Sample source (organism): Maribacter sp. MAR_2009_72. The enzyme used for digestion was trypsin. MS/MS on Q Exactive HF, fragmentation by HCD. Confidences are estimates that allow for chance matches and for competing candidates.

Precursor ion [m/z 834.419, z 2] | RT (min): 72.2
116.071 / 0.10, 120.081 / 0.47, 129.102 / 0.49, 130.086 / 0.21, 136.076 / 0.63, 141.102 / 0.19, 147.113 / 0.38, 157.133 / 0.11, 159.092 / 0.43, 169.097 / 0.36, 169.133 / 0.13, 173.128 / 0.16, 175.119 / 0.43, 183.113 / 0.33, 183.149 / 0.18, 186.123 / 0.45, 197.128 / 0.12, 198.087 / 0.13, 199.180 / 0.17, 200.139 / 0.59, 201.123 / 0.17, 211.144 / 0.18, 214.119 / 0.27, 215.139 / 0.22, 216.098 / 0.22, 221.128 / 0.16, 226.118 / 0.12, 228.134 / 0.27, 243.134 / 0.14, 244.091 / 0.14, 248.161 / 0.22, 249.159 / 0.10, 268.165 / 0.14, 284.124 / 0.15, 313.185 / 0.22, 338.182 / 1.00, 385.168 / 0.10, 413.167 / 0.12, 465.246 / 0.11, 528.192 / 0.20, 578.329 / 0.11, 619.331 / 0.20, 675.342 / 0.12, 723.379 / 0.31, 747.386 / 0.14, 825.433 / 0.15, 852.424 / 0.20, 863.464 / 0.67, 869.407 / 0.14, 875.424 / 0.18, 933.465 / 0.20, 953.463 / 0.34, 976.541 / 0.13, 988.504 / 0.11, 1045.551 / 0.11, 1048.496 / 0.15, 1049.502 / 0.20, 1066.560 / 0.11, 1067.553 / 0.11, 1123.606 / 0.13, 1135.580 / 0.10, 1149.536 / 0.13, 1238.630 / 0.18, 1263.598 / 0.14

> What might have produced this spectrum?
QSDVDFLPLTVDYR - 0.99

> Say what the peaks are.
ion	m/z
F immonium	120.081
Y immonium	136.076
y1	175.119
b2-H2O	198.087
b2	216.098
y2	338.182
b4-NH3	413.167
b5-NH3	528.192
y7	863.464
y8	976.541
y9	1123.606
y10	1238.630